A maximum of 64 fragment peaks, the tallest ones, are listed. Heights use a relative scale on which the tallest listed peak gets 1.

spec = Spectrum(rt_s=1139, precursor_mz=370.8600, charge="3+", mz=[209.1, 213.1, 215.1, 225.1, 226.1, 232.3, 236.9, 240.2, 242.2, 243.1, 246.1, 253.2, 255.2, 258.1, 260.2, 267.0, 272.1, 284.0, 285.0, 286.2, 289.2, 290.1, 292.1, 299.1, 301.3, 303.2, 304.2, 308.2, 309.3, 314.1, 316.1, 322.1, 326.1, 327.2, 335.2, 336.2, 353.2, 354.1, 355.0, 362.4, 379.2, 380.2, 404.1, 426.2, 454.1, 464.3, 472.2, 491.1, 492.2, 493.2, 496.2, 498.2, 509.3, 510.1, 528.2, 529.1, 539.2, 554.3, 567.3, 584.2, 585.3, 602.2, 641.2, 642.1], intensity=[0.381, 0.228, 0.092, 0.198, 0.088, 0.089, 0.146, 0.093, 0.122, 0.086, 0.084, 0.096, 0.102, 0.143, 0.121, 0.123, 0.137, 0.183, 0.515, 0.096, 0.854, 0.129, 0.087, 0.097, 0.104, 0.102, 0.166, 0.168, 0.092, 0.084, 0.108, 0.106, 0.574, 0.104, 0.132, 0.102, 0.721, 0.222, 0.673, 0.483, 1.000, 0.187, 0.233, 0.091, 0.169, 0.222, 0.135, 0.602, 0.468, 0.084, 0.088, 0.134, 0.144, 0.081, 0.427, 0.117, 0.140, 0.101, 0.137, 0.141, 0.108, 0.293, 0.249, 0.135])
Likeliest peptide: HAIGLQSDGGR
Confidence in the match: 0.99
Mods: none | Molecular formula: C45H75N17O16 | Error: +0.4 ppm | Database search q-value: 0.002 | Protein match: PTS system glucose-specific EIICBA component (ptsG, P20166) | Precursor neutral mass: 1109.558 Da | Residues the ladder does not order: H1-A2, L5-Q6, G9-R11
Interpreted peaks: 379.2: b4 | 289.2: y3 | 491.1: y5 | 209.1: b2 | 404.1: y4 | 380.2: b4 isotope | 304.2: b3-H2O | 272.1: y3-NH3 | 322.1: b3 | 215.1: y2-NH3 | 246.1: y5^2

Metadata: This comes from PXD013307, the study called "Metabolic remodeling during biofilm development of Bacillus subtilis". Sample from Bacillus subtilis subsp. subtilis NCIB 3610 = ATCC 6051 = DSM 10. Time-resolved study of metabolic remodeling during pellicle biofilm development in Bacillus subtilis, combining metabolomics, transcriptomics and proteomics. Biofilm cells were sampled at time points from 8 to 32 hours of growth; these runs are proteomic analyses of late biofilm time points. Recorded for this sample: strain: NCIB 3610; material: pellicle biofilm cells; time: 32 h. Digest: trypsin. Frag. method: HCD. MS2 resolution: low (0.5 m/z tolerance).